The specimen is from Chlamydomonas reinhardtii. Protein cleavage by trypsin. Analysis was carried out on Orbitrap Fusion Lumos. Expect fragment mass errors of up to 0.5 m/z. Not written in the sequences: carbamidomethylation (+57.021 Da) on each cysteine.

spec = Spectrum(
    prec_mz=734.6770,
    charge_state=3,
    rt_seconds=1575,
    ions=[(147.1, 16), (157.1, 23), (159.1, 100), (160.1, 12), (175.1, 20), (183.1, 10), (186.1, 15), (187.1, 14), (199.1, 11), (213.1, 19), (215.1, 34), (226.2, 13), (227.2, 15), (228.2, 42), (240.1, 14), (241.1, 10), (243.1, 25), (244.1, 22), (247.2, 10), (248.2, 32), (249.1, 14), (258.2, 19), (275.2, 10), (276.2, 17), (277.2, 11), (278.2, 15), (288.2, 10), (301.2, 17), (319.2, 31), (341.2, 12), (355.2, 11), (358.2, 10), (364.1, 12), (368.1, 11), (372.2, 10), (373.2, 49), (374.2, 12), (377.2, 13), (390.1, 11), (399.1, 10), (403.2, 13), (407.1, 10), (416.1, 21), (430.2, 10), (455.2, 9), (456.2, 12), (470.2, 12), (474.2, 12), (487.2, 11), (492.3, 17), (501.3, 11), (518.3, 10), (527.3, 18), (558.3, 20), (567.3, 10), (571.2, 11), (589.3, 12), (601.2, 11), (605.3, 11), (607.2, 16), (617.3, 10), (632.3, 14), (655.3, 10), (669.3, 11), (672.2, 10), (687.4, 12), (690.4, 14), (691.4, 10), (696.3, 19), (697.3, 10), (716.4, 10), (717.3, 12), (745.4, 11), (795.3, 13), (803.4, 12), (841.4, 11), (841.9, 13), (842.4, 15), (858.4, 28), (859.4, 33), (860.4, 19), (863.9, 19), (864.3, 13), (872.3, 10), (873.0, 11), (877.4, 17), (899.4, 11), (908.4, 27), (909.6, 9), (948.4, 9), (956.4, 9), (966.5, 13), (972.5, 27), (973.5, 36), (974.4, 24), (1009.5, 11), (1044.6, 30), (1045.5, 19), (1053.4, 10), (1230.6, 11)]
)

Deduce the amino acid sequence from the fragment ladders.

Precursor at m/z 734.6770 and 3+, hence neutral mass 2201.009 Da.

From the C-terminus, the y series, with water plus one proton (19.018) as its origin:
y1 147.1: +128.1 = K/Q
y2 276.2: +129.1 = E
y3 373.2: +97.0 = P
y4 501.3: +128.1 = K/Q
y5 558.3: +57.0 = G
y6 687.4: +129.1 = E
y8 858.4: +171.0 = a gap (could be G + N, in either order)
y9 973.5: +115.1 = D
y10 1044.6: +71.1 = A
y11 1230.6: +186.0 = W
Final y -> MH+: 971.4 = an unread stretch

b ions read from the N-terminal end; the starting point is a proton (1.007):
b 368.1: +367.1 = an unread stretch
b 567.3: +199.2 = a gap (could be A + K/Q, in either order)
b 696.3: +129.0 = E
b 859.4: +163.1 = Y
b 972.5: +113.1 = L/I

So far the sequence reads (367.1 Da)(199.2 Da)EYLWAD(171.0 Da)EG(K/Q)PE(K/Q), with masses in place of the unread parts. Leu and Ile weigh the same, so both are written L.

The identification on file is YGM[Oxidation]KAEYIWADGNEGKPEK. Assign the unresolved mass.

YGM[Oxidation] accounts for the 367.1 gap (calc. 367.120).
KA accounts for the 199.2 gap (calc. 199.132).
GN accounts for the 171.0 gap (calc. 171.064).
The whole peptide comes to 2201.010 Da, against 2201.009 measured.

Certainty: 0.99
Peak identities: 147.1 -> y1 | 159.1 -> W immonium | 258.2 -> y2-H2O | 276.2 -> y2 | 368.1 -> b3 | 373.2 -> y3 | 374.2 -> y3 isotope | 430.2 -> b7^2+ or y8^2+ | 487.2 -> y9^2+ or b8^2+ | 501.3 -> y4 | 558.3 -> y5 | 567.3 -> b5 | 687.4 -> y6 | 696.3 -> b6 | 697.3 -> b6 isotope | 841.4 -> b7-H2O or y8-NH3 | 858.4 -> y8 | 859.4 -> b7 | 860.4 -> b7 isotope | 972.5 -> b8 | 973.5 -> y9 | 974.4 -> y9 isotope | 1044.6 -> y10 | 1045.5 -> y10 isotope | 1230.6 -> y11